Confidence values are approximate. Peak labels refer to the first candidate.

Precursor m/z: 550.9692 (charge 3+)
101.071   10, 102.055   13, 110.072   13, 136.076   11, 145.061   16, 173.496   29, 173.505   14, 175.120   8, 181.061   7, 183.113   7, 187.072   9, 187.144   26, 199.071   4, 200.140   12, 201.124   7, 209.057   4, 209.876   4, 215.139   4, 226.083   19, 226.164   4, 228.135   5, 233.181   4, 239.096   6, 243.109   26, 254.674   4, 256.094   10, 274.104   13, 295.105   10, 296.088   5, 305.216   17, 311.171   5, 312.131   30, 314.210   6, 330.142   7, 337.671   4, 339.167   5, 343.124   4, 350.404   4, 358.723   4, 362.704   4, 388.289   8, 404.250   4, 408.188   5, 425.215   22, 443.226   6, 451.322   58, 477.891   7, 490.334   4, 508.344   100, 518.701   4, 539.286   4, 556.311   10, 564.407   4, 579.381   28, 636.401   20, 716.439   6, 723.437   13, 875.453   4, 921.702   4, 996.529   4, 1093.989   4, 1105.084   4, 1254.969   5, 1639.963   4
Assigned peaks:
451.322: y1
226.164: y1++
508.344: y2
254.674: y2++
579.381: y3
636.401: y4
723.437: y5
996.529: y8
243.109: b2
330.142: b3
443.226: b4
556.311: b5
490.334: y2-H2O
226.083: b2-NH3
312.131: b3-H2O
425.215: b4-H2O
539.286: b5-NH3
145.061: int SG
183.113: int SI-H2O
187.072: int GE
201.124: int SI
256.094: int SGE-H2O
274.104: int SGE
314.210: int SII
101.071: immonium Q
102.055: immonium E
305.216: intact tag
Sequence: NQSIIVSGESGAGK(+304.21), confident, 99%
Modified residues: a TMTpro tag on K14
Formula: C63[13C]7H120N18[15N]2O25
Error: -3.1 ppm
Matched intensity: 64%
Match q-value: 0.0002
Measured neutral mass: 1649.886 Da

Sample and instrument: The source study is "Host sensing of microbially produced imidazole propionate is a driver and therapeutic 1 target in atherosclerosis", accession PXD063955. The sample material stems from Mus musculus. Proteolytic enzyme: trypsin. Fragmentation by HCD; spectra measured on Orbitrap Fusion.